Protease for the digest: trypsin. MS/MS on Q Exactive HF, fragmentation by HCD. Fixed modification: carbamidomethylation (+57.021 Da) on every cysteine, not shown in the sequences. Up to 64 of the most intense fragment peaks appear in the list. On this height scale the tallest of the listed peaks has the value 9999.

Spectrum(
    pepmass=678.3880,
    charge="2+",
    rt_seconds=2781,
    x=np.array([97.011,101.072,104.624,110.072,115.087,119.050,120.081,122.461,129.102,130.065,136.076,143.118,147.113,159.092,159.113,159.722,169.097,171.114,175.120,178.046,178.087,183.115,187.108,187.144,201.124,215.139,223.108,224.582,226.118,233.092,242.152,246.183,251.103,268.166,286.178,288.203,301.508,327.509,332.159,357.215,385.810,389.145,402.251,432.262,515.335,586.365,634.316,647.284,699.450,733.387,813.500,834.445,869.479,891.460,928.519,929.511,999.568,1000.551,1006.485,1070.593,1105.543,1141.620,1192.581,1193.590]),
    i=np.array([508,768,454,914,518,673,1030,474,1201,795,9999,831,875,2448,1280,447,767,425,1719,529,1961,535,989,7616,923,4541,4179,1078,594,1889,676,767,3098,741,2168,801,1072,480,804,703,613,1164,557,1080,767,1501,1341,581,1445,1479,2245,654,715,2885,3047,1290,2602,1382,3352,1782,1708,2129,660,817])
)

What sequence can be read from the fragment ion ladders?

From precursor m/z 678.3880 and charge 2+, the neutral mass comes to 1354.761 Da.

y ions in order from the C-terminus, measured from water plus a proton (19.018):
y1 175.120: +156.102 = R
y2 288.203: +113.083 = L/I
y3 402.251: +114.048 = N
y4 515.335: +113.084 = L/I
y5 586.365: +71.030 = A
y6 699.450: +113.085 = L/I
y7 813.500: +114.050 = N
y8 928.519: +115.019 = maybe D
y9 999.568: +71.049 = A
y10 1070.593: +71.025 = A
y11 1141.620: +71.027 = A
From the last y ion to the intact peptide (MH+): 214.15 = a gap that may be L/I + T (this step gives no order)

Beginning at a proton (1.007), read the b ions from the N-terminus:
b2 215.139: +214.132 = a gap that may be L/I + T (this step gives no order)
b3 286.178: +71.039 = A
b4 357.215: +71.037 = A

From these steps alone: [214.132]AAA[115.019]NLALNLR. L is written for L/I.

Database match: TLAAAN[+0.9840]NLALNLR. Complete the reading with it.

214.132: TL, 214.132 by calculation
115.019: N[+0.9840], 115.027 by calculation
Peptide mass: 1354.757 Da (calculated).

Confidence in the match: 0.95
Peak assignments: 175.120 y1 | 288.203 y2 | 402.251 y3 | 515.335 y4 | 586.365 y5 | 699.450 y6 | 813.500 y7 | 928.519 y8 | 999.568 y9 | 1070.593 y10 | 1141.620 y11 | 215.139 b2 | 286.178 b3 | 357.215 b4 | 268.166 b3-H2O | 187.144 a2